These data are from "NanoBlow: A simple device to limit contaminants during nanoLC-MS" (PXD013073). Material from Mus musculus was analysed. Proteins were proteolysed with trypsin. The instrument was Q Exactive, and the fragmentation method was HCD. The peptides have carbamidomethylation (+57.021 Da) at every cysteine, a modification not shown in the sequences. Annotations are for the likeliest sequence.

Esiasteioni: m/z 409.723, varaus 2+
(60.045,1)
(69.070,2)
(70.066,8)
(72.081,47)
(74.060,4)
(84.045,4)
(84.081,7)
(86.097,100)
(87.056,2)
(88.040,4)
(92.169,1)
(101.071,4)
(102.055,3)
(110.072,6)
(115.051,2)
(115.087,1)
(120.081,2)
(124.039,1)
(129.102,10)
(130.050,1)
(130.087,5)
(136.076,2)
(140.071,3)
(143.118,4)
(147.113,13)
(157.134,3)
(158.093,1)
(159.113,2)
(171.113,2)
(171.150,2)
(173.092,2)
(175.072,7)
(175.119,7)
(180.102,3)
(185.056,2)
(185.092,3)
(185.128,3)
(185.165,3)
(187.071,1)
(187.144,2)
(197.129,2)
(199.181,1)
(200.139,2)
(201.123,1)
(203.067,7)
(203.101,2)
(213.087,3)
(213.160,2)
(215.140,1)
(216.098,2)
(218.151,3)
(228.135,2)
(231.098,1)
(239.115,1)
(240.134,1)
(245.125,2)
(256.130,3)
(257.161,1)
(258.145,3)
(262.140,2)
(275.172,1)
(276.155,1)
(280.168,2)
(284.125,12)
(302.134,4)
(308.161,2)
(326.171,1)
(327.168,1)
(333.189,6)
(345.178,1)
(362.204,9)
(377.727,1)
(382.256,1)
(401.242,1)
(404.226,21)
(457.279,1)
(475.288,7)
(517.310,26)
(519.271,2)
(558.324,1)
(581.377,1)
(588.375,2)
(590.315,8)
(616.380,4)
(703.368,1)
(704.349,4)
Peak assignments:
mz,ion
175.119,y1
333.189,y3
404.226,y4
517.310,y5
616.380,y6
203.067,b2
302.134,b3
158.093,y1-NH3
245.125,y2-NH3
185.056,b2-H2O
284.125,b3-H2O
88.040,a1
175.072,a2
157.134,int(LA-CO)
185.128,int(LA)
185.165,int(VL-CO)
213.160,int(VL)
60.045,Imm-S
72.081,Imm-V
86.097,Imm-L/I
Rank 1: DSVLAASR [99%]
Chemical formula: C33H59N11O13
Theoretical neutral mass: 817.4294 Da
Matched intensity: 59%
From protein: Inositol 1,4,5-trisphosphate-gated calcium channel ITPR1 (Itpr1, P11881)
Observed mass: 817.431 Da